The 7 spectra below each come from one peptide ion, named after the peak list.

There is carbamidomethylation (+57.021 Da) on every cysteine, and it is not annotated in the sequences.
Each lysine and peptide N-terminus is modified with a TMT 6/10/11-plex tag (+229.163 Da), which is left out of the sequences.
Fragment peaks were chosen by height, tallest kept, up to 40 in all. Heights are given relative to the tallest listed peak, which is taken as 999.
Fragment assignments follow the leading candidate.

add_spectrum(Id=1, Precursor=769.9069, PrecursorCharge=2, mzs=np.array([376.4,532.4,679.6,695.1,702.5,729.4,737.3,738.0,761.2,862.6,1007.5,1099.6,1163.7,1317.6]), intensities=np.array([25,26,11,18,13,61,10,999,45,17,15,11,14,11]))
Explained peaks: y1 = 376.4; y3 = 532.4; y5 = 702.5; parent-H2O^2 = 761.2; y6 = 862.6; b7 = 1007.5; b9 = 1163.7
Potential peptides:
  NGM(ox)ECGIGVK - 90%
Precursor error: -0.4 ppm; Cleavages seen: 4 of 9; Protein: Translation initiation factor IF-2 (infB, P0A706); Taxon: Escherichia coli

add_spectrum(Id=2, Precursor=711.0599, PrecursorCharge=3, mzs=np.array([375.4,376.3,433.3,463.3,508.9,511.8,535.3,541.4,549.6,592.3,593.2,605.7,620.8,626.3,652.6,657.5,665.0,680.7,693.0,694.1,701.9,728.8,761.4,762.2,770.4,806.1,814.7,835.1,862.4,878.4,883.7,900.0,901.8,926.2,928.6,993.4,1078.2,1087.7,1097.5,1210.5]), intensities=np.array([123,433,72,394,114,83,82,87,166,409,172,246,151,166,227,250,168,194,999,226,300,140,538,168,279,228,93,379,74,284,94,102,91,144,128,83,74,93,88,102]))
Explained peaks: y1 = 376.3; y2 = 463.3; b9^2 = 549.6; y3 = 592.3; y3 isotope = 593.2; b10^2 = 605.7; b13-H2O^2 = 761.4; b13^2 = 770.4; b14^2 = 835.1; b15^2 = 878.4; b9 = 1097.5
Potential peptides:
  SPQADVAQALDTLESK - 99%
Precursor error: +0.2 ppm; Cleavages seen: 5 of 15; Protein: Nicotinate phosphoribosyltransferase (pncB, Q8XDE8); Taxon: Escherichia coli

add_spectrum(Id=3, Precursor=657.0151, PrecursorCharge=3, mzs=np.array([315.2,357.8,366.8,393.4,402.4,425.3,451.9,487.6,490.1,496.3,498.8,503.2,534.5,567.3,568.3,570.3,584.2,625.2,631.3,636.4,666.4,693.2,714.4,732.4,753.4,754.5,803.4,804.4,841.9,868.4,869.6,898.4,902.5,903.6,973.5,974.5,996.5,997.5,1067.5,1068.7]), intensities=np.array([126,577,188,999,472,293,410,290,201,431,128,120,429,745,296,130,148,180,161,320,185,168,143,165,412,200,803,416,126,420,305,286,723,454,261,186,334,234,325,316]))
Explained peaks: b5^2 = 366.8; y3 = 425.3; b8^2 = 487.6; y4 = 496.3; y9^2 = 498.8; b3 = 503.2; y10^2 = 534.5; y5 = 567.3; y5 isotope = 568.3; y11^2 = 584.2; b4 = 631.3; y6 = 666.4; b5-H2O = 714.4; b5 = 732.4; y7 = 753.4; y7 isotope = 754.5; b6 = 803.4; b6 isotope = 804.4; b15^2 = 841.9; y8 = 868.4; b16^2 = 898.4; b7 = 902.5; b7 isotope = 903.6; b8 = 973.5; b8 isotope = 974.5; y9 = 996.5; y9 isotope = 997.5; y10 = 1067.5
Potential peptides:
  SGEQTAVAQDSVAAHLR - 99%
Precursor error: +0.4 ppm; Cleavages seen: 14 of 16; Protein: Histidine--tRNA ligase (hisS, P60908); Taxon: Escherichia coli

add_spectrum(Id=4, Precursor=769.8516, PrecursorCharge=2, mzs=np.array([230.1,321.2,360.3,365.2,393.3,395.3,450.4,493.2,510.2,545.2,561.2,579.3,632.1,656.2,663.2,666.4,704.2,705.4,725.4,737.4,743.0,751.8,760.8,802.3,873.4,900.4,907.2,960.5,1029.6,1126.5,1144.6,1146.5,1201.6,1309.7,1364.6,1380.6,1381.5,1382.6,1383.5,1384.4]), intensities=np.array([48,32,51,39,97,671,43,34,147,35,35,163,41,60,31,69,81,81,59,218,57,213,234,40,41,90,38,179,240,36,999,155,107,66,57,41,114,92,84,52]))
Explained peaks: y2-NH3 = 321.2; a1 = 365.2; b1 = 393.3; y3 = 395.3; b2 = 450.4; y4-NH3 = 493.2; y4 = 510.2; y9^2 = 545.2; b3-H2O = 561.2; b3 = 579.3; b4 = 666.4; b5 = 737.4; parent-H2O^2 = 760.8; y6 = 802.3; y7 = 873.4; b6 = 900.4; y8 = 960.5; b7 = 1029.6; b8-H2O = 1126.5; b8 = 1144.6; y10 = 1146.5; b9 = 1201.6; b10 = 1364.6
Potential peptides:
  YGESAYEDGYR - 99%
Precursor error: -0.1 ppm; Cleavages seen: 10 of 10; Protein: Penicillin-binding protein 1A (mrcA, P02918); Taxon: Escherichia coli

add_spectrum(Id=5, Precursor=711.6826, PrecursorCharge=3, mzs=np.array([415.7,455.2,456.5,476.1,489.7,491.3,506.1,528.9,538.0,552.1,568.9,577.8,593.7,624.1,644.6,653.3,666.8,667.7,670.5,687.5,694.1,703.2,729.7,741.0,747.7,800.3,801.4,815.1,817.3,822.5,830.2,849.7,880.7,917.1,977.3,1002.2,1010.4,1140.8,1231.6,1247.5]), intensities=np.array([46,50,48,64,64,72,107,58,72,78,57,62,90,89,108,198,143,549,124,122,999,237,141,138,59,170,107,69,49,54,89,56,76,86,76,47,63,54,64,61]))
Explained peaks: y4 = 506.1; y5 = 653.3; b10^2 = 667.7; b11^2 = 741.0; y6 = 800.3; y6 isotope = 801.4; b6 = 830.2; b7 = 977.3; y8-NH3 = 1010.4
Potential peptides:
  EAAESLFENLFFSEDR - 90%
Precursor error: -0.3 ppm; Cleavages seen: 5 of 15; Protein: DNA-directed RNA polymerase subunit beta (rpoB, P0A8V4); Taxon: Escherichia coli

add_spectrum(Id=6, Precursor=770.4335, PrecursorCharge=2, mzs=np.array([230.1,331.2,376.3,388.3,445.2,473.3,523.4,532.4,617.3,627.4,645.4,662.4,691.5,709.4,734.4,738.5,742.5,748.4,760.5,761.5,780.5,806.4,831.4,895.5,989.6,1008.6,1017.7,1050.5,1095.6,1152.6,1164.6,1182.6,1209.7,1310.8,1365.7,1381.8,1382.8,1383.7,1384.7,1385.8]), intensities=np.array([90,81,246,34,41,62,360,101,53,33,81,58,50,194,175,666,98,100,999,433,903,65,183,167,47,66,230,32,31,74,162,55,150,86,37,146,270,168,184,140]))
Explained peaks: b1 = 331.2; y1 = 376.3; b2 = 388.3; b3 = 445.2; y2 = 523.4; b4 = 532.4; b5-H2O = 627.4; b5 = 645.4; y3-H2O = 691.5; y3 = 709.4; b6-H2O = 742.5; b6 = 760.5; y4 = 780.5; b7 = 831.4; y5 = 895.5; a8 = 989.6; y6 = 1008.6; b8 = 1017.7; y7 = 1095.6; y8 = 1152.6; b9 = 1164.6; y9 = 1209.7
Potential peptides:
  TGGSLDAWFK - 99%
Precursor error: +1.7 ppm; Cleavages seen: 9 of 9; Protein: Guanine/hypoxanthine permease GhxP (ghxP, P0AF53); Taxon: Escherichia coli

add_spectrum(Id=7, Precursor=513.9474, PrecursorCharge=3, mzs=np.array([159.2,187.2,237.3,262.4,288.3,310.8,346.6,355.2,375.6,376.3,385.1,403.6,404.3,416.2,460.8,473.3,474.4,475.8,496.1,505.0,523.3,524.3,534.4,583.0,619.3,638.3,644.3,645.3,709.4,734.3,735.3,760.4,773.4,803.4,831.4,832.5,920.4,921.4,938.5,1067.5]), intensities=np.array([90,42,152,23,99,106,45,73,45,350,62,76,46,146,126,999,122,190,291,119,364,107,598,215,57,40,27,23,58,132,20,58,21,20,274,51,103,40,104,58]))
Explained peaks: immonium W = 159.2; y2^2 = 237.3; y3^2 = 310.8; y1 = 376.3; y4^2 = 403.6; b5^2 = 460.8; y2 = 473.3; y2 isotope = 474.4; b6^2 = 534.4; b7^2 = 583.0; b3 = 619.3; b4 = 734.3; b4 isotope = 735.3; b5 = 920.4; b6 = 1067.5
Potential peptides:
  EFLDWM(ox)PK - 99%
Precursor error: -0.3 ppm; Cleavages seen: 5 of 7; Protein: NADH-quinone oxidoreductase subunit C/D (nuoC, Q8XCW9); Taxon: Escherichia coli

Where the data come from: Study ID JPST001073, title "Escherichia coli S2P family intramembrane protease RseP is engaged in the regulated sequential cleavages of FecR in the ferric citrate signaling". The sample originates from Escherichia coli. The study searched for new substrates and physiological roles of the E. coli intramembrane protease RseP. Membrane fractions from a ΔrseA ΔrseP strain expressing wild-type RseP or the proteolytically inactive RseP(E23Q) (three biological replicates each) were compared by TMT 6-plex quantitative proteomics. Enzyme: trypsin. The fragment scans are low resolution (about ±0.5 m/z).